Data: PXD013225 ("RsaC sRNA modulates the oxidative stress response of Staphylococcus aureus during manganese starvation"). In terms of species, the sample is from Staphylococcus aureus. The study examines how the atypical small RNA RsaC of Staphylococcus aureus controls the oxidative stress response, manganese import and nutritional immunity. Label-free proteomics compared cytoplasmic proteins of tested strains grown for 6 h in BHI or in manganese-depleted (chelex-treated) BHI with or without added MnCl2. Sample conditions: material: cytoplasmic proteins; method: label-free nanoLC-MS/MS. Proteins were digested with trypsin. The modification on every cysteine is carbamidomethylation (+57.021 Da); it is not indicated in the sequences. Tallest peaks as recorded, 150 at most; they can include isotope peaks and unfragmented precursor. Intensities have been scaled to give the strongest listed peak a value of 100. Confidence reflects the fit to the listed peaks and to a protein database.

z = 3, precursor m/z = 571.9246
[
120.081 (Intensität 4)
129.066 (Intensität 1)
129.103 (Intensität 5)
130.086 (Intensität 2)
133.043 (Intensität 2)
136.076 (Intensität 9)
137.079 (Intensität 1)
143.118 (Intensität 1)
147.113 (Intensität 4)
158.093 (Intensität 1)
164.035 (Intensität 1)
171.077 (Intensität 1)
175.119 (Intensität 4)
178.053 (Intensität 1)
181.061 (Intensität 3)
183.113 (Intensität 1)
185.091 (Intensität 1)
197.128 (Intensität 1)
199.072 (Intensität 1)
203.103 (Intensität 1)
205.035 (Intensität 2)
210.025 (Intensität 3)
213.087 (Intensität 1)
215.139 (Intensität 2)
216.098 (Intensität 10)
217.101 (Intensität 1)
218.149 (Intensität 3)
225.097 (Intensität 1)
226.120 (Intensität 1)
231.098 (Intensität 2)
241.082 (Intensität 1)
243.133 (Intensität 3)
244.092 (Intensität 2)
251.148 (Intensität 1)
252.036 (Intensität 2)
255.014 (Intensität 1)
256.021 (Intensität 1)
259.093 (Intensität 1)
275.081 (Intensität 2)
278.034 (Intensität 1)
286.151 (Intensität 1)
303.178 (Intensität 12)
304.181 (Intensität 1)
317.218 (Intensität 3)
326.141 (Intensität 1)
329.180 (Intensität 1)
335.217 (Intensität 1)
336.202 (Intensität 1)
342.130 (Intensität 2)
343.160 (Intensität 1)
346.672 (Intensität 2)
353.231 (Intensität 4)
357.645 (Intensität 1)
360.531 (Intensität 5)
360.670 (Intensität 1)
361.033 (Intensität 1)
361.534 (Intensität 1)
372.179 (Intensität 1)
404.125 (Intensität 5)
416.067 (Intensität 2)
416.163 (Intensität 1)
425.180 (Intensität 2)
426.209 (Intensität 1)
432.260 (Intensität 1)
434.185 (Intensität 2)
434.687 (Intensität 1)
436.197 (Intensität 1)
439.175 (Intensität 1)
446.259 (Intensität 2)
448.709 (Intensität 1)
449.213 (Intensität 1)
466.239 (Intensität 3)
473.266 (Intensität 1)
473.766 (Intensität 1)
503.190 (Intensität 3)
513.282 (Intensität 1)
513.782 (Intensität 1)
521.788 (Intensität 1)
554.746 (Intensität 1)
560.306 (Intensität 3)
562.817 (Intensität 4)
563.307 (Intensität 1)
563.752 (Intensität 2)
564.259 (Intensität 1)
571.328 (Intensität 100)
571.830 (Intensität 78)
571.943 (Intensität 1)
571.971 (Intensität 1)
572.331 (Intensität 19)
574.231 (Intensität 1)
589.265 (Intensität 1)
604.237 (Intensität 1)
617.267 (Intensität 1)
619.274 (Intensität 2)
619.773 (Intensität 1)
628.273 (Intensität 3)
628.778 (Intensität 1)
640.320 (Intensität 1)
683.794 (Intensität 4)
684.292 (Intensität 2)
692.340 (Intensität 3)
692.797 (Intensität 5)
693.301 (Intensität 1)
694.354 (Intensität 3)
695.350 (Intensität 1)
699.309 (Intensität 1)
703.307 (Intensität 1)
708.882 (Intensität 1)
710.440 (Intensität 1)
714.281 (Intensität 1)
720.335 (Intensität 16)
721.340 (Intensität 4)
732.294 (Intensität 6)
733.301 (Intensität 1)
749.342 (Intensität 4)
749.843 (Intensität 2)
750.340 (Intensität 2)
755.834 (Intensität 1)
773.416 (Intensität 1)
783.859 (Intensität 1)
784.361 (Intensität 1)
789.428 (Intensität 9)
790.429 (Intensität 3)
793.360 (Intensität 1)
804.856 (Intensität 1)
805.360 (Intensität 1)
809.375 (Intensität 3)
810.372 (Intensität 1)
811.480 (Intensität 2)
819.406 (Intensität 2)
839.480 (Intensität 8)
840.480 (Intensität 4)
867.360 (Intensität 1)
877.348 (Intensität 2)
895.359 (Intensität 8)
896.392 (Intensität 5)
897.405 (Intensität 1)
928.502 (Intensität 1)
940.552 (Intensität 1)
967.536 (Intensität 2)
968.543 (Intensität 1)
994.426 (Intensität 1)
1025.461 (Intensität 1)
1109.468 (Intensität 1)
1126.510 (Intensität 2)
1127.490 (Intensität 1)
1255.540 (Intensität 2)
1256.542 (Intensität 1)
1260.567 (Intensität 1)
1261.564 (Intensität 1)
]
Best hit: GATSHYDYVCNEVAK
Probability correct: 0.99
Formula: C73H108N20O26S
Calculated monoisotopic mass: 1712.7464 Da
Mass error: +3.2 ppm
Cleavages seen: 12 of 14
Source protein: 6,7-dimethyl-8-ribityllumazine synthase (ribH, P0C600)
Protein positions: 83-97
Protein's organism: Staphylococcus aureus
Residues whose order the peaks leave open: G1-A2, T3-S4
Ion assignments: 147.113 y1, 218.149 y2, 317.218 y3, 446.259 y4, 560.306 y5, 720.335 y6, 360.670 y6++, 819.406 y7, 1260.567 y10, 699.309 y11++, 793.360 y13++, 129.066 b2, 617.267 b6, 732.294 b7, 895.359 b8, 994.426 b9, 129.103 y1-H2O, 130.086 y1-NH3, 703.307 y6-NH3, 436.197 b5-H2O, 714.281 b7-H2O, 357.645 b7-H2O++, 877.348 b8-H2O, 439.175 b8-H2O++, 867.360 a8, 343.160 internal-NEV, 404.125 internal-CNE, 503.190 internal-SHYD, 133.043 imm(C(cam)), 136.076 imm(Y), 137.079 imm(Y) 13C, 721.340 y6 13C, 733.301 b7 13C, 1261.564 y10 13C